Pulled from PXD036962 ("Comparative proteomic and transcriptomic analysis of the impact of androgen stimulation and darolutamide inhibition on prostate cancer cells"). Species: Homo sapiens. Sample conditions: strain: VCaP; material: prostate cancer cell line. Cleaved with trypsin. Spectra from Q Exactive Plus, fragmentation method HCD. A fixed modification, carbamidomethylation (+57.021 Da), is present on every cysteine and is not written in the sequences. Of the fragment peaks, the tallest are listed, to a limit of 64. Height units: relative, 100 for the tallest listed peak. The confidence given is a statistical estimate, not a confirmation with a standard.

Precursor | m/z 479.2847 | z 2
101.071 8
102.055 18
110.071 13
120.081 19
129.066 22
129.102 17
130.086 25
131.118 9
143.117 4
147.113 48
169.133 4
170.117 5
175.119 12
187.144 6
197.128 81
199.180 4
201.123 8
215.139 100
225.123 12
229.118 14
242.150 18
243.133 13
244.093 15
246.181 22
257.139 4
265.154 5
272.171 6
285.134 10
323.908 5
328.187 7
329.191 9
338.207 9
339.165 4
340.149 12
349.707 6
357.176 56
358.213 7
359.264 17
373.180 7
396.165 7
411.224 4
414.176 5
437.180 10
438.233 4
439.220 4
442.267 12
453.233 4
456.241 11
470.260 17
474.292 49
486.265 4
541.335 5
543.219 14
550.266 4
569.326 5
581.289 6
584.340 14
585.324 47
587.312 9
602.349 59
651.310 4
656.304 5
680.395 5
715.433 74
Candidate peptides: {"EILQDLVK": "99%"}
Intensity explained: 66%
Cleavages seen: 6 of 7
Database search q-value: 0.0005
Residues whose order the peaks leave open: E1-I2
Peak annotations: 147.113 y1; 246.181 y2; 359.264 y3; 474.292 y4; 602.349 y5; 715.433 y6; 243.133 b2; 129.102 y1-H2O; 130.086 y1-NH3; 584.340 y5-H2O; 585.324 y5-NH3; 349.707 y6-NH3^2; 225.123 b2-H2O; 338.207 b3-H2O; 581.289 b5-H2O; 102.055 a1; 215.139 a2; 201.123 int(DL-CO); 229.118 int(DL); 242.150 int(LQ); 244.093 int(QD); 328.187 int(DLV); 357.176 int(LQD); 456.241 int(QDLV); 470.260 int(ILQD); 101.071 immonium Q